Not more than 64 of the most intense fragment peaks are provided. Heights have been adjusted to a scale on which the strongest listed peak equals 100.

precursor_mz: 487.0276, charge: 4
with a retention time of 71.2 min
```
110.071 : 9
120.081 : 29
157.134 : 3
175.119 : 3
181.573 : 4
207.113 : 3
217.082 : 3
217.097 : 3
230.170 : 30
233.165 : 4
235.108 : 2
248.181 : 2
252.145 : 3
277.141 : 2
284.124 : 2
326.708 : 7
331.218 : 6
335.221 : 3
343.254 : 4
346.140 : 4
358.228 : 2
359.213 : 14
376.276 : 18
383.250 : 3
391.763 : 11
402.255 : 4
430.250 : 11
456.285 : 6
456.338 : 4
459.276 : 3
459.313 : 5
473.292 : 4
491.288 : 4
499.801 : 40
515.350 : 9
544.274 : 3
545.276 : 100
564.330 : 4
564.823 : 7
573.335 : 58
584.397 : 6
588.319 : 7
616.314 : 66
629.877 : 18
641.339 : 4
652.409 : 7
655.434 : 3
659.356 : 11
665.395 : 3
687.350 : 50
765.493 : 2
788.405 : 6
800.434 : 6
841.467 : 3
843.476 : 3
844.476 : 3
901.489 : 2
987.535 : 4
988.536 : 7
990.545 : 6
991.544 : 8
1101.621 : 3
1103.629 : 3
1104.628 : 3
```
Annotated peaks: 376.276 y1 | 335.221 y3++ | 391.763 y4++ | 456.285 y5++ | 499.801 y6++ | 573.335 y7++ | 629.877 y8++ | 665.395 y9++ | 359.213 b1 | 430.250 b2 | 545.276 b3 | 616.314 b4 | 687.350 b5 | 800.434 b6 | 515.350 y2-NH3 | 652.409 y3-NH3 | 326.708 y3-NH3++ | 765.493 y4-NH3 | 383.250 y4-NH3++ | 491.288 y6-NH3++ | 564.330 y7-H2O++ | 564.823 y7-NH3++ | 331.218 a1 | 402.255 a2 | 588.319 a4 | 659.356 a5 | 207.113 internal FS-CO | 217.082 internal SE | 217.097 internal FS-H2O | 235.108 internal FS | 110.071 imm(H) | 120.081 imm(F) | 230.170 cleaved tag
Suggested sequence: [TMT6plex]-EADAALFSELHRK[TMT6plex] [99%]
Modifications: a TMT 6/10/11-plex tag on the N-terminus and a TMT 6/10/11-plex tag on K13
Elemental formula: C81[13C]8H143N21[15N]2O25
Cleavages seen: 11 of 12
From protein: Gamma-tubulin complex component 3 (Tubgcp3, P58854)
Location: 68-80
Taxon: Mus musculus

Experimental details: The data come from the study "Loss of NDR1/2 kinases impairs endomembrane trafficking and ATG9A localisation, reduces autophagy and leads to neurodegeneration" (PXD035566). The sample material stems from Mus musculus. Conditions of this sample: strain: C57BL/6J background; material: hippocampus; time: postnatal day 20; extract: total proteome (phospho-enrichment flow-through), high-pH reversed-phase fraction; tmt mix: 5 control and 5 Ndr1/2 double knockout hippocampi; fraction: high-pH fraction 4. The protein sample was treated with trypsin for digestion. The spectra come from Orbitrap Eclipse, and fragmentation was by HCD.